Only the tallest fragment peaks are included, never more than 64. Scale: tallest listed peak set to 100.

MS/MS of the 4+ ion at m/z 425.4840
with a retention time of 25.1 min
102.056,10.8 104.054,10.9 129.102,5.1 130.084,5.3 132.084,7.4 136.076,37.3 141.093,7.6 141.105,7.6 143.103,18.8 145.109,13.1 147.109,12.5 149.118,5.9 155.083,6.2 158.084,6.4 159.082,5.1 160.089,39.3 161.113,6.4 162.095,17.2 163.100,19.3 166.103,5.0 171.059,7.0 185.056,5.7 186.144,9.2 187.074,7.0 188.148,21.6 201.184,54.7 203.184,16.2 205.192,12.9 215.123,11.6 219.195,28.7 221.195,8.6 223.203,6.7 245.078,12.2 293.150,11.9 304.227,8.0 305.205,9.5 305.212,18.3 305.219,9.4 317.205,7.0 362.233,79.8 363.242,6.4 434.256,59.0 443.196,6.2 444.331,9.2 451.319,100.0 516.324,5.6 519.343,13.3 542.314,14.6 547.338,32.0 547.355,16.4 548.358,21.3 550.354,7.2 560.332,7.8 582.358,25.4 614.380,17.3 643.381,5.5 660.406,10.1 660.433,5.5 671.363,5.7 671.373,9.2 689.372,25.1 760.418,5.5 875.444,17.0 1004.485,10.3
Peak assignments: 451.319 is y1 +K[iTRAQ8plex], 582.358 is y2 +M, 362.233 is b1 +[iTRAQ8plex]-G, 560.332 is b3 +PT, 689.372 is b4 +E, 760.418 is b5 +A, 875.444 is b6 +D, 1004.485 is b7 +E, 542.314 is b3-18, 671.363 is b4-18, 102.056 is imm(E), 104.054 is imm(M), 305.212 is intact tag
Rank 1: [iTRAQ8plex]-GPTEADELMK[iTRAQ8plex] [secure, 99%]
Chemical formula: C59[13C]14H123N17[15N]2O24S; Calculated mass: 1697.9119 Da; Precursor mass error: -3.0 ppm; Share of listed intensity explained: 32%; Backbone bonds with an ion: 8 of 9; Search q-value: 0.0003; Protein: Glucose-6-phosphate 1-dehydrogenase X (G6pdx, Q00612); Residues: 488-497; Organism: Mus musculus; Precursor neutral mass: 1697.907 Da

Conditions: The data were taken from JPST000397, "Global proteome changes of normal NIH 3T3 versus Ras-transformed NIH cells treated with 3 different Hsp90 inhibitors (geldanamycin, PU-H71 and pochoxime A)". The sample under study is from Mus musculus. The digestion used trypsin. Source instrument: TripleTOF 5600.